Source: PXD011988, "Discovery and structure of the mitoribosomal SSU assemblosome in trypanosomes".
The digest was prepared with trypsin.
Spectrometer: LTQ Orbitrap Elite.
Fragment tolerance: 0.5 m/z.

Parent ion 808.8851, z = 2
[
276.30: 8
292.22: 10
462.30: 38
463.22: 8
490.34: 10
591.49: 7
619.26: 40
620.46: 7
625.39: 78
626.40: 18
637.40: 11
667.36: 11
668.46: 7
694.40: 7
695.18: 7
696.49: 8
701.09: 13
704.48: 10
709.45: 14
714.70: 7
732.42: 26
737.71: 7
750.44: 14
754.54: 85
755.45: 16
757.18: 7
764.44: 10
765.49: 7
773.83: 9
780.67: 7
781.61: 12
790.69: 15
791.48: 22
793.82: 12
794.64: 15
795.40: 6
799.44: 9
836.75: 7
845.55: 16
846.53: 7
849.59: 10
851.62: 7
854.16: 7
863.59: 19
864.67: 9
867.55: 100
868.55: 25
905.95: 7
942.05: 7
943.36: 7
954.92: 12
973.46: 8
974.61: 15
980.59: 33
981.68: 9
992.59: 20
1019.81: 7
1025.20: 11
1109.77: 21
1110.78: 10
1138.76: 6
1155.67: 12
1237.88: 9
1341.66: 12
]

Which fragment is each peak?
276.30 → y2 +TR
462.30 → y3 +W
625.39 → y4 +Y
754.54 → y5 +E
867.55 → y6 +L
980.59 → y7 +I
1109.77 → y8 +E
701.09 → y10^2 +YQ
637.40 → b5
750.44 → b6 +I
863.59 → b7 +L
992.59 → b8 +E
1155.67 → b9 +Y
1341.66 → b10 +W
849.59 → y6-H2O
490.34 → b4-H2O
732.42 → b6-H2O
845.55 → b7-H2O
974.61 → b8-H2O
619.26 → b5-H2O or y9^2
463.22 → y3+i
626.40 → y4+i
755.45 → y5+i
864.67 → b7+i
868.55 → y6+i
981.68 → y7+i
1110.78 → y8+i

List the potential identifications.
ESYQEILEYWTR
Est. probability: 99%
Not ruled out: none

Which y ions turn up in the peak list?
y2, y3, y4, y5, y6, y7, y8 and y10.